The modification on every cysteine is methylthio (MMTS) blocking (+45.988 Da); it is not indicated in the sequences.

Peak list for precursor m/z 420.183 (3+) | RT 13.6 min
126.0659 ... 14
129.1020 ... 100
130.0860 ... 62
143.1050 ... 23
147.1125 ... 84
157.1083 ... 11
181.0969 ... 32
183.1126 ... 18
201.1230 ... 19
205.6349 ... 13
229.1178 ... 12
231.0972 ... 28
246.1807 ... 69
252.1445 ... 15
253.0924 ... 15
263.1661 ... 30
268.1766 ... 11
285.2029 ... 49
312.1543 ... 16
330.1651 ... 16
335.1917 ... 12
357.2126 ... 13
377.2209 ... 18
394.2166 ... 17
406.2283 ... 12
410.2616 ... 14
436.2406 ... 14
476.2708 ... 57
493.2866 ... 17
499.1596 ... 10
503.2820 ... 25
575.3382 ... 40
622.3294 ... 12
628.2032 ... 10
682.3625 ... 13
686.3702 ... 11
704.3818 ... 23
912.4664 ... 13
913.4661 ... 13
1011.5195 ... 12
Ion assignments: 147.1125 y1 +K | 335.1917 y3 +ST | 406.2283 y4 +A | 503.2820 y5 +P | 252.1445 y5++ | 499.1596 b4 | 628.2032 b5 +E | 129.1020 y1-H2O | 130.0860 y1-NH3
Putative peptide: MDHDEQPASTK
How sure: 99%
PTMs: none
Calculated monoisotopic mass: 1257.5296 Da
Bond coverage: 6 of 10
Residues whose order the peaks leave open: M1-D4, S9-T10

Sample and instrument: The sample was taken from Marchantia polymorpha. Digestion of the proteins employed trypsin. Fragmentation was carried out by HCD, with Orbitrap Exploris 480 as the instrument.